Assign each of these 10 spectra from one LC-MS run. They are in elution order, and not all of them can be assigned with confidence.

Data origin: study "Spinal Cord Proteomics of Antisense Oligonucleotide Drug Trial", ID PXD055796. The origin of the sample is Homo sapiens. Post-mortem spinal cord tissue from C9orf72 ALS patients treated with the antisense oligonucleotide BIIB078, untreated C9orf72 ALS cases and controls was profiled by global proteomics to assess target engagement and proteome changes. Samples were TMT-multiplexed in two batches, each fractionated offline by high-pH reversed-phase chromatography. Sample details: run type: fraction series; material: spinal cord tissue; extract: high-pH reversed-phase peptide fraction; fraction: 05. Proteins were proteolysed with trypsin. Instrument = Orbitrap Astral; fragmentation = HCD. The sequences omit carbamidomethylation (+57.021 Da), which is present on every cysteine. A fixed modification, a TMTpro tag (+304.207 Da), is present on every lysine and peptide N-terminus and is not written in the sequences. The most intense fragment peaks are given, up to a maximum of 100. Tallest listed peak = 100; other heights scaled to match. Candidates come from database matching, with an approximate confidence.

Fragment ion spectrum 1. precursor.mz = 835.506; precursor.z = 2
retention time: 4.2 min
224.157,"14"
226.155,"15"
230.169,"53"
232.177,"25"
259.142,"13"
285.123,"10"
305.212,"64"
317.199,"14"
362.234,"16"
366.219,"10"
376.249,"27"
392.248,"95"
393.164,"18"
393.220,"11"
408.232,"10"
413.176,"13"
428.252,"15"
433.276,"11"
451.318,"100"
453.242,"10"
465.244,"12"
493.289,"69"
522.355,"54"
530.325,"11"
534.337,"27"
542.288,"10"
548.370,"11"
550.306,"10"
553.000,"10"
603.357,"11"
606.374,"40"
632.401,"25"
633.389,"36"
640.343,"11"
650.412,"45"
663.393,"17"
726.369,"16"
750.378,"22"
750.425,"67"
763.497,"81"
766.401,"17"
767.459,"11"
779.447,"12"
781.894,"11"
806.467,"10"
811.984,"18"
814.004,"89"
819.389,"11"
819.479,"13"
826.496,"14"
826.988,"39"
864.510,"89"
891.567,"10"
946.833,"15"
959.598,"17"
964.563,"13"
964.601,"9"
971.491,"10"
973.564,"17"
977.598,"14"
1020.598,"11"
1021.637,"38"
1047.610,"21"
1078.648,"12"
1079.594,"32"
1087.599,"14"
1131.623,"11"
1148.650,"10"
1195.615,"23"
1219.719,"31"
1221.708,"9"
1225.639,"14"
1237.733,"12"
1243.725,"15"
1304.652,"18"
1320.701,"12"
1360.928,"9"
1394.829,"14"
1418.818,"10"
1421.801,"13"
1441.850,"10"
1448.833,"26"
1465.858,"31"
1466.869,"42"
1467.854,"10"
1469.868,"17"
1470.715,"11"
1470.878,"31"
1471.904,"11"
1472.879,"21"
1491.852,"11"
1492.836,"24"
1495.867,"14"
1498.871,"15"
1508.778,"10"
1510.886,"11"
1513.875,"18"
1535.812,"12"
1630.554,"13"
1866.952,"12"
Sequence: STIGSR(+0.98)LQAK [probable, 90%]
Modifications: citrullination on R6
Share of listed intensity explained: 36%
Cleavages seen: 9 of 9
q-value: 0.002
Fragment matches:
cleaved tag 305.212
b1 392.248
y1 451.318
b2 493.289
y2 522.355
b3 606.374
y3-H2O 632.401
y3-NH3 633.389
y3 650.412
b4 663.393
b5 750.425
y4 763.497
precursor-H2O^2 826.496
precursor-NH3^2 826.988
b7 1020.598
y7-NH3 1047.610
b8-NH3 1131.623
b8 1148.650

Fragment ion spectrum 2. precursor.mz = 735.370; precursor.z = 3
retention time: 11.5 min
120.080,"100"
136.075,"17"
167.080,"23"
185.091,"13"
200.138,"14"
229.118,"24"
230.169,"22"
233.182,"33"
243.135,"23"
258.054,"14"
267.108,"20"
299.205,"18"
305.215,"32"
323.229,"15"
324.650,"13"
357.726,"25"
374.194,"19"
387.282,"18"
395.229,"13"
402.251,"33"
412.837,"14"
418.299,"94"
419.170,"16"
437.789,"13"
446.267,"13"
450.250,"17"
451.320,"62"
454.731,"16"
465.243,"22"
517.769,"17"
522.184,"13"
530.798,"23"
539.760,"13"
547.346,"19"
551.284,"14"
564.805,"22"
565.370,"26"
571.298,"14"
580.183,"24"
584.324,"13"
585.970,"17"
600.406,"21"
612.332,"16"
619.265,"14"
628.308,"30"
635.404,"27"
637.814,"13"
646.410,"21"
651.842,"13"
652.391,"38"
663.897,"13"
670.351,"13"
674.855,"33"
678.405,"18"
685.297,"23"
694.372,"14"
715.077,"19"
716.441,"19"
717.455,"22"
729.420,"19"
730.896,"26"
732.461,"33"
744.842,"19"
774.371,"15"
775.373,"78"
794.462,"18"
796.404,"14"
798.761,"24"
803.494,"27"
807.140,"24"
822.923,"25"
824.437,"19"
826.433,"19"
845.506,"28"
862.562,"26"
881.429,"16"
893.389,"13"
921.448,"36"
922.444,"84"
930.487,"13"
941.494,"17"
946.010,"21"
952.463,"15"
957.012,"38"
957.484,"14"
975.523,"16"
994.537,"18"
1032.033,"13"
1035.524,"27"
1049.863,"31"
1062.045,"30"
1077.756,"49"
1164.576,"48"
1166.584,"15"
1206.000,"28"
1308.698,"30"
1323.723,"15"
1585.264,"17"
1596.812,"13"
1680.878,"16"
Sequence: CYFFIEVECSNK [secure, 99%]
Modifications: only the fixed ones
Share of listed intensity explained: 24%
Cleavages seen: 9 of 11
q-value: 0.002
Termini: one end was not made by the enzyme
Fragment matches:
Imm-F 120.080
Imm-Y 136.075
cleaved tag 305.215
y1 451.320
b1 465.243
y2 565.370
b2 628.308
y3 652.391
b3 775.373
b4 922.444
b5 1035.524
b6 1164.576

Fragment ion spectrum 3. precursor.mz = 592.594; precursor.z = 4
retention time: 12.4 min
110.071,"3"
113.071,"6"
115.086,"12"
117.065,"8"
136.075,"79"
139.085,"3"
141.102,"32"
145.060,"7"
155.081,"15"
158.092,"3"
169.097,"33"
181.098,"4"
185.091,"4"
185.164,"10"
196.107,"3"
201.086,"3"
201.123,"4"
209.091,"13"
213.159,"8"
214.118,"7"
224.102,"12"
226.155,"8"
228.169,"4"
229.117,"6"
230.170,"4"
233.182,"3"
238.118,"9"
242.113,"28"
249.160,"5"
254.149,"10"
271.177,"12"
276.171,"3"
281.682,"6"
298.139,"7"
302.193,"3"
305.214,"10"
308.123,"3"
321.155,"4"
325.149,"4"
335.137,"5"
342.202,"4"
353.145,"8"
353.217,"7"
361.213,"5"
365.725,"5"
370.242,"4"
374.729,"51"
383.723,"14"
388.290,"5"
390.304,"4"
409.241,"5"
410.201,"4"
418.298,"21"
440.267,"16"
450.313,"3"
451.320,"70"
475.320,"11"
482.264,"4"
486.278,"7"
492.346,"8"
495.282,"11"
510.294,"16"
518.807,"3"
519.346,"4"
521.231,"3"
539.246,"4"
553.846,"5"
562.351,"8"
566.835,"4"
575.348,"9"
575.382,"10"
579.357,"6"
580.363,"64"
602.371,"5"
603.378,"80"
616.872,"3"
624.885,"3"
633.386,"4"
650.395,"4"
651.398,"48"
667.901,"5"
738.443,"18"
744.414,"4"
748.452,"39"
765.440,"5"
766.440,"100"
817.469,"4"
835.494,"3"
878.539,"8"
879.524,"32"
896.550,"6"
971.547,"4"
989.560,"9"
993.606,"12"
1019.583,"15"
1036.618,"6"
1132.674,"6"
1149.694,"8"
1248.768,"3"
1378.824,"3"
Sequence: LGQ(+0.98)YIRLVEPGSPAEK via the M+1 peak [probable, 85%]; or LGQYIRLVEPGSPAEK via the M+2 peak [outside chance, 5%]
The 1 Da shift has two readings: isotope or deamidation.
Modifications: deamidation on Q3
Share of listed intensity explained: 67%
Cleavages seen: 11 of 15
Fragment matches for the leading candidate:
internal GS-CO 117.065
Imm-Y 136.075
internal PA-CO 141.102
internal GS 145.060
internal PG 155.081
internal PA 169.097
internal SP 185.091
internal LV-CO 185.164
internal AE 201.086
internal VE-CO 201.123
internal LV 213.159
internal PGS-H2O 224.102
internal VE 229.117
internal PGS 242.113
y2-H2O^2 281.682
internal PAE 298.139
cleaved tag 305.214
internal LVE 342.202
y4-H2O^2 365.725
y4^2 374.729
a1 390.304
y5-H2O^2 409.241
internal PGSPA 410.201
b1 418.298
y1 451.320
b2 475.320
y7-H2O^2 486.278
y7^2 495.282
b6-NH3^2 510.294
b6^2 518.807
internal PGSPAE 539.246
y2-H2O 562.351
b7-NH3^2 566.835
b7^2 575.348
y2 580.363
b8^2 624.885
y3-H2O 633.386
y3 651.398
y4 748.452
b11^2 766.440
y5-H2O 817.469
y5 835.494
y7-H2O 971.547
y7 989.560
b6-NH3 1019.583
b6 1036.618
b7-NH3 1132.674
b7 1149.694
b8 1248.768

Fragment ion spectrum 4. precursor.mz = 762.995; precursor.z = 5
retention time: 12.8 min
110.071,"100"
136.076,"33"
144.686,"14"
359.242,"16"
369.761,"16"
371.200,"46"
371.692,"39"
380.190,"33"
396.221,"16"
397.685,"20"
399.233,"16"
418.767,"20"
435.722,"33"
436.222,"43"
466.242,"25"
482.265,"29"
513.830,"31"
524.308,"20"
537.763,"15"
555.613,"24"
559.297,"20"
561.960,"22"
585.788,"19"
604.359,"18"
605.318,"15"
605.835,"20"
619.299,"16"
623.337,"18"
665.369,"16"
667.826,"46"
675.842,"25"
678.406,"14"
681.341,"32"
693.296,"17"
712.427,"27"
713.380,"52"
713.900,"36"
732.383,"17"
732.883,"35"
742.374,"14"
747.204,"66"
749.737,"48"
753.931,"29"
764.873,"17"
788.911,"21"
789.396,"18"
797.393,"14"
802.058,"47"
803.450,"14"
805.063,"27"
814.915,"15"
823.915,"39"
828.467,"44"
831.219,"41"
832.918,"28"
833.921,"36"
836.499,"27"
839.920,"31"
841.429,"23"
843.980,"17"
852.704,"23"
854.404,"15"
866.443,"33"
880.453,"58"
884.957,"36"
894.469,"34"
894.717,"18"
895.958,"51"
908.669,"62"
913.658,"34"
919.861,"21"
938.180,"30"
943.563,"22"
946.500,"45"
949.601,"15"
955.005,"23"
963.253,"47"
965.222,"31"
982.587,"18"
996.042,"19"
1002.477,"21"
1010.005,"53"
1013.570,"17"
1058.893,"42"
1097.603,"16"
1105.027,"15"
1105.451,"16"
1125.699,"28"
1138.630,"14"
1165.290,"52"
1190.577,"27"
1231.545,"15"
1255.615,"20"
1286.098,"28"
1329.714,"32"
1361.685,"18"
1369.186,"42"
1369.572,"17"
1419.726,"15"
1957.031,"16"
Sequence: ANDHQGFYLLNSIIEHMPPESVDQYRK via the M+1 peak [probable, 90%]
Modifications: only the fixed ones
Share of listed intensity explained: 24%
Cleavages seen: 12 of 26
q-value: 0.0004
Fragment matches:
Imm-H 110.071
Imm-Y 136.076
b4^2 371.692
internal IEH 380.190
b5^2 435.722
b5^2 isotope 436.222
b7^2 537.763
b3 605.318
b8^2 619.299
b9^2 675.842
y9^2 713.380
b10^2 732.383
b10^2 isotope 732.883
b4 742.374
b11^2 789.396
b12-H2O^2 823.915
b12^2 832.918
b13-H2O^2 880.453
y12^2 895.958
y5 1013.570

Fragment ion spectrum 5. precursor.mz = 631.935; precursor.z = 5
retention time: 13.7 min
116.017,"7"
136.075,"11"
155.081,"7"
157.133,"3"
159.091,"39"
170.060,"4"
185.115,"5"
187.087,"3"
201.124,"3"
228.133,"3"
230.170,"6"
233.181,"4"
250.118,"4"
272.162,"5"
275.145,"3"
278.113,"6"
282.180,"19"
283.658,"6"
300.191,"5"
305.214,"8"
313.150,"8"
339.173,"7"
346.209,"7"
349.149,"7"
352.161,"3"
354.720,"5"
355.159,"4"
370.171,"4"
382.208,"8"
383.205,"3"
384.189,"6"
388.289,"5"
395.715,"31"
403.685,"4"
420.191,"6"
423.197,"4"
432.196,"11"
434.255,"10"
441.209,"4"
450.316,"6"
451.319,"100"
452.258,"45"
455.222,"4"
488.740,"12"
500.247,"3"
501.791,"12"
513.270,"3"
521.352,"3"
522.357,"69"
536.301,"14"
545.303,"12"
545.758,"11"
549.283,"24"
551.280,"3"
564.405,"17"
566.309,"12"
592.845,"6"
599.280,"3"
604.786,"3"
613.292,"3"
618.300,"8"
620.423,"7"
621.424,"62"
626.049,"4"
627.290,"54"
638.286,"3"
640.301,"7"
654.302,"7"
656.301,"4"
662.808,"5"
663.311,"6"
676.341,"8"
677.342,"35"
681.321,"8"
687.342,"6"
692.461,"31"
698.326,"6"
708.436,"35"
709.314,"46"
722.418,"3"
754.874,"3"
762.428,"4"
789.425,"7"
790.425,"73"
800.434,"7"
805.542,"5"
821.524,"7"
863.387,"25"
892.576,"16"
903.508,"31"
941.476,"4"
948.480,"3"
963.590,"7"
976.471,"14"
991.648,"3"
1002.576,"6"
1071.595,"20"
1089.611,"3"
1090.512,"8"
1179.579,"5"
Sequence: EDCPGLNYAALVSGAGPSQAALWAK via the M+1 peak [probable, 90%]
Modifications: only the fixed ones
Share of listed intensity explained: 39%
Cleavages seen: 11 of 24
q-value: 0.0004
Fragment matches:
Imm-Y 136.075
Imm-W 159.091
internal LVS-H2O 282.180
internal LVS 300.191
cleaved tag 305.214
internal PSQ 313.150
y3-NH3^2 346.209
internal NYA 349.149
y3^2 354.720
internal GPSQ 370.171
internal PGLN 382.208
internal PSQA 384.189
b1 434.255
y1 451.319
internal PSQAA 455.222
y2 522.357
b2 549.283
a3 681.321
y3 708.436
b3 709.314
y4 821.524
b5 863.387
a6 948.480
y6 963.590
b6 976.471
b7 1090.512

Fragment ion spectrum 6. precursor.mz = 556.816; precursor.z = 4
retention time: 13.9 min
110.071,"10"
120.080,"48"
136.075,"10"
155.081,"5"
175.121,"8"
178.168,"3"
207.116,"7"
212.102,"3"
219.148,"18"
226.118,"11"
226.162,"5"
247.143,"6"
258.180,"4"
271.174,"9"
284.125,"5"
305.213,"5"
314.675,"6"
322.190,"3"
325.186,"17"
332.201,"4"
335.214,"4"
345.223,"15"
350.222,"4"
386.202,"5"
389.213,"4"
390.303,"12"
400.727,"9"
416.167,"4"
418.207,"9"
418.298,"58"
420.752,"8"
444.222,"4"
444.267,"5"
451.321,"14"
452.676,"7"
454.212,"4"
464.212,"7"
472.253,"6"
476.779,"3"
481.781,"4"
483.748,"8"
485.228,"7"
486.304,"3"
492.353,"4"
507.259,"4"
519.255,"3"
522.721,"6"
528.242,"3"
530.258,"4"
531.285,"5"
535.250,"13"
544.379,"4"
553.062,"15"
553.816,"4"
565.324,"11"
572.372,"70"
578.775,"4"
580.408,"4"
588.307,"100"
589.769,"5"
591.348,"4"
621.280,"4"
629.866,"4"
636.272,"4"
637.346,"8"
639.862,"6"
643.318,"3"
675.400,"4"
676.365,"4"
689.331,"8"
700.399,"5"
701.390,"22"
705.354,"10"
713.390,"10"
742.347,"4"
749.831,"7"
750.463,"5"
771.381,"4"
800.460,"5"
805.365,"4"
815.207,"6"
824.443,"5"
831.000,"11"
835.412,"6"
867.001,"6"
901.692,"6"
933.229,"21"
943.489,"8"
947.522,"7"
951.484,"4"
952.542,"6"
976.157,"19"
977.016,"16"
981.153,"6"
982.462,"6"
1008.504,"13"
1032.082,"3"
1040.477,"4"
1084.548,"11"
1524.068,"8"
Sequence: LPGPPDAPGAVFVLGGEGLR via the M+1 peak [secure, 99%]
Modifications: only the fixed ones
Share of listed intensity explained: 47%
Cleavages seen: 10 of 19
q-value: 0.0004
Fragment matches:
Imm-F 120.080
y1 175.121
internal APG 226.118
y2-NH3 271.174
internal PDA 284.125
cleaved tag 305.213
internal PGAV 325.186
y3 345.223
a1 390.303
y8^2 400.727
b1 418.298
internal PGPPD 464.212
internal PGAVF 472.253
y5 531.285
internal PGPPDA 535.250
a3 544.379
b3 572.372
y6 588.307
y7 701.390
y8 800.460
y9 947.522
b7 952.542

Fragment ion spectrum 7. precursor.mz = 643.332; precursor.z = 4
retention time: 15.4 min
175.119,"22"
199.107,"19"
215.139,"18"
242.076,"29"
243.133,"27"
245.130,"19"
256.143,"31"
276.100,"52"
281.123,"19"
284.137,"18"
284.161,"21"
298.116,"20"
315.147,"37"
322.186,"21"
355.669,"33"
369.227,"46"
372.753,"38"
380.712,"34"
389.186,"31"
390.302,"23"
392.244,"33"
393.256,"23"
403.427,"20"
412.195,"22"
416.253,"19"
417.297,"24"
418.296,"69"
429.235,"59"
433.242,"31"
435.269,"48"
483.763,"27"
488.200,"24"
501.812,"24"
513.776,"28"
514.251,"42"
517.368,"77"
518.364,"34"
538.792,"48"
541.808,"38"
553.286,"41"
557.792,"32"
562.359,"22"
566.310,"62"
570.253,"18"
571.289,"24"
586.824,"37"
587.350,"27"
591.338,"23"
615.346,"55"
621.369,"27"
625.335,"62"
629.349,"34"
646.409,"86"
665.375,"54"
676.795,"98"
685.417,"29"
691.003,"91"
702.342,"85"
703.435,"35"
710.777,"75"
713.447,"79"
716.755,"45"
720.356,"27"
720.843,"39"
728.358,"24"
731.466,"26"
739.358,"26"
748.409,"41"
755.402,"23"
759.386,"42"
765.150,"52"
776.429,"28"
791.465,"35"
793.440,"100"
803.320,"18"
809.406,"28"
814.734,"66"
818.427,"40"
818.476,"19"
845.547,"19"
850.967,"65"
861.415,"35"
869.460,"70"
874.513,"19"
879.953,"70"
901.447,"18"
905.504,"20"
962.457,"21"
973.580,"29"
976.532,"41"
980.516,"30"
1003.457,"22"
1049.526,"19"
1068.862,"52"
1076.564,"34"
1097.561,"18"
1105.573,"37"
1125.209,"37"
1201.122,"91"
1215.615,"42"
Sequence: IVEGSDAEIGMSPWQVMLFR via the M+1 peak [secure, 99%]
Modifications: only the fixed ones
Share of listed intensity explained: 24%
Cleavages seen: 14 of 19
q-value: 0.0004
Fragment matches:
y1 175.119
internal GMS 276.100
y2 322.186
internal IGMS 389.186
a1 390.302
internal PWQ 412.195
b1 418.296
y3 435.269
b2 517.368
y8^2 538.792
y4 566.310
b3 646.409
y5 665.375
b4-H2O 685.417
b4 703.435
y6 793.440
b6 905.504
y17^2 962.457
b7 976.532
y8 1076.564
b8 1105.573

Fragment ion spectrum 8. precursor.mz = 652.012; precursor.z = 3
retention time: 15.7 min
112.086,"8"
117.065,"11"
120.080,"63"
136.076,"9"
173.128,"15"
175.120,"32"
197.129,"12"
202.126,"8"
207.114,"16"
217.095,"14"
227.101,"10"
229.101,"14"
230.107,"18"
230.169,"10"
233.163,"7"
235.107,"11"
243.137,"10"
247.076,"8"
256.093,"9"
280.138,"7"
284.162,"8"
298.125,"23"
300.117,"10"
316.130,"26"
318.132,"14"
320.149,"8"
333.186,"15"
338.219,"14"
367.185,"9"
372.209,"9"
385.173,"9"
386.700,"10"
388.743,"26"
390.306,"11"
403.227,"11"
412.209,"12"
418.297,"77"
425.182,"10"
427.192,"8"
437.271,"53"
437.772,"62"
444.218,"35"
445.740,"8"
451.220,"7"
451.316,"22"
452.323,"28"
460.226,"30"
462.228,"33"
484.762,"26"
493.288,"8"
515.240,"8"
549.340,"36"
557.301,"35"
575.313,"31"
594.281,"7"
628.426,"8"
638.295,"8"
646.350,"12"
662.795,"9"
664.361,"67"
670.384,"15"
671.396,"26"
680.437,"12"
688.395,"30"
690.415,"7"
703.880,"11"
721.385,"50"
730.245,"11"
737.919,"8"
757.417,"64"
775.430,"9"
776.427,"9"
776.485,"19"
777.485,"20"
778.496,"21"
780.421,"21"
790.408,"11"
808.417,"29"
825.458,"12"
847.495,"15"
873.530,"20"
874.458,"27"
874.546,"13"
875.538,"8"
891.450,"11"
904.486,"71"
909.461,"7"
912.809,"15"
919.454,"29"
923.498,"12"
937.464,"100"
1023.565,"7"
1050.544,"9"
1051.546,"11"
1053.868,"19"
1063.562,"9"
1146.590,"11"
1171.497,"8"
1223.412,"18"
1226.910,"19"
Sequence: LMDGSEIFS(-18.01)LLESAR [uncertain, 55%]; or LMDGSEIFSLLE(-18.01)SAR [outside chance, 30%]
These differ only in where the modification sits.
Fragment matches for the leading candidate:
Imm-R-NH3 112.086
Imm-F 120.080
y1 175.120
internal FS(-18.01) 217.095
y3 333.186
a1 390.306
b1 418.297
y4-H2O 444.218
y4 462.228
b2 549.340
y5-H2O 557.301
y5 575.313
b3 664.361
y6-H2O 670.384
y6 688.395
b4 721.385
y7 757.417
a5 780.421
b5-H2O 790.408
b5 808.417
y8 904.486
a6 909.461
b6-H2O 919.454
b6 937.464
b7 1050.544
b7 isotope 1051.546

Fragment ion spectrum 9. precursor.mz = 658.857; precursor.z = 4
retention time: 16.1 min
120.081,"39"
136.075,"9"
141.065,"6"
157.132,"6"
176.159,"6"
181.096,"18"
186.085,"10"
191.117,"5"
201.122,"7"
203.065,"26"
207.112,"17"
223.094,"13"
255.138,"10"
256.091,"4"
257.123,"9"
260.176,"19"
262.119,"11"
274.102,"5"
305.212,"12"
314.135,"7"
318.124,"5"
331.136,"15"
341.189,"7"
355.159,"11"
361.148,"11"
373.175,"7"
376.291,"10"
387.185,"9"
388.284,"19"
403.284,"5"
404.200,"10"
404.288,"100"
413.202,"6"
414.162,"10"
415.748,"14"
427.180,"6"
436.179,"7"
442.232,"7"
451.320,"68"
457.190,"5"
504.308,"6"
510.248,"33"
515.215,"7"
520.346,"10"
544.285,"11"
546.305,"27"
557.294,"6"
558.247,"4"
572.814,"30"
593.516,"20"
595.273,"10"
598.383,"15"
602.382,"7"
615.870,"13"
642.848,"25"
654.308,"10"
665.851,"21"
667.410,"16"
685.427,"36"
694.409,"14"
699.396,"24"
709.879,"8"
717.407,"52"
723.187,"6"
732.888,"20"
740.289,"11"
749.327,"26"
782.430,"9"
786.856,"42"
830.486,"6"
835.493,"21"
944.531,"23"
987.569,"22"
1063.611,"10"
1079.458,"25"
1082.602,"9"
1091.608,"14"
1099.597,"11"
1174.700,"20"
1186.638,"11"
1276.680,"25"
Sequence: VPTDINFANAVSDALDSFK [secure, 99%]
Modifications: only the fixed ones
Share of listed intensity explained: 40%
Cleavages seen: 12 of 18
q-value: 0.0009
Termini: one end was not made by the enzyme
Fragment matches:
Imm-F 120.081
internal SDA-H2O 256.091
internal ANA 257.123
internal SDA 274.102
cleaved tag 305.212
internal PTD 314.135
a1 376.291
internal SDAL 387.185
b1 404.288
y1 451.320
y2 598.383
b3 602.382
y3-H2O 667.410
y3 685.427
b4-H2O 699.396
b4 717.407
y4-H2O 782.430
b5 830.486
b6 944.531
a7 1063.611
b7 1091.608
y7 1099.597
y8 1186.638
b9 1276.680

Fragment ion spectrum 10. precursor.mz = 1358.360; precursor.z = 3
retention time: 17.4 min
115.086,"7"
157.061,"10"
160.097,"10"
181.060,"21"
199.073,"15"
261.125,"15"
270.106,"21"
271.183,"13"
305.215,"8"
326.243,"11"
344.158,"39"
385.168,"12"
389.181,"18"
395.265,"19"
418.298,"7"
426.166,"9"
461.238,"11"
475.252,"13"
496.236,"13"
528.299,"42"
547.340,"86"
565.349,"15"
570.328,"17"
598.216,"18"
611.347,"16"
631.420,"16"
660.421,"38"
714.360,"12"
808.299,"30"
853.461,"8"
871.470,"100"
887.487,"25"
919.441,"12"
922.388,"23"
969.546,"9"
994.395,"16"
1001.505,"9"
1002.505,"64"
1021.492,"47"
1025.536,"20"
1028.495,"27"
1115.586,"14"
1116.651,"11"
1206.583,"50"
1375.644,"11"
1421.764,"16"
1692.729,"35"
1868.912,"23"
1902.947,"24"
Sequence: LELPQYTSSDSDVESPYTLIDSLVLMPYCK via the M+1 peak [probable, 90%]
Modifications: only the fixed ones
Share of listed intensity explained: 36%
Cleavages seen: 8 of 29
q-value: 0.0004
Fragment matches:
cleaved tag 305.215
internal LVL 326.243
internal PQY 389.181
b1 418.298
internal PYTL 475.252
b2 547.340
y2 611.347
b3 660.421
y4 871.470
y5 1002.505
y6 1115.586
b14 1868.912